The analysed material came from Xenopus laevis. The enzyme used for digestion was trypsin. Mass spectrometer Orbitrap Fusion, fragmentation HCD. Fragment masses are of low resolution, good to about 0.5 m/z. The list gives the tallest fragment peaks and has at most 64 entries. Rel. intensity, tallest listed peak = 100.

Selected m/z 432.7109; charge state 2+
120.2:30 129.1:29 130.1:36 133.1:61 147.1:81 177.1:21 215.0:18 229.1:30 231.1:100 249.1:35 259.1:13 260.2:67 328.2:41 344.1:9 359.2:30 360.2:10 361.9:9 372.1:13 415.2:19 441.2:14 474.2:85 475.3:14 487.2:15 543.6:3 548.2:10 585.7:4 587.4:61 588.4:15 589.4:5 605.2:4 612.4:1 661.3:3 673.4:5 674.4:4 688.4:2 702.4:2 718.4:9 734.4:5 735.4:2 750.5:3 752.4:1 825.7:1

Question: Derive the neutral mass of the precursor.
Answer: 863.407 Da, where the mass equals 2 times (m/z − 1.00728).

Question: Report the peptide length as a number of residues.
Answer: It contains 7 residues.

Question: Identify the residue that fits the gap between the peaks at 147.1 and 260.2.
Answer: Observed difference: 113.1. Matching residue: leucine or isoleucine (L/I). Residue mass: 113.1.

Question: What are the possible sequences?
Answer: ETQDMIK (very high, 98%)

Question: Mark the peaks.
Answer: y1-H2O = 129.1, y1-NH3 = 130.1, y1 = 147.1, b2 = 231.1, y2 = 260.2, b3 = 359.2, b3 isotope = 360.2, b4 = 474.2, b4 isotope = 475.3, b5 = 605.2, b6 or y6-NH3 = 718.4

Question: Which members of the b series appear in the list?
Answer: b2, b3, b4 and b5.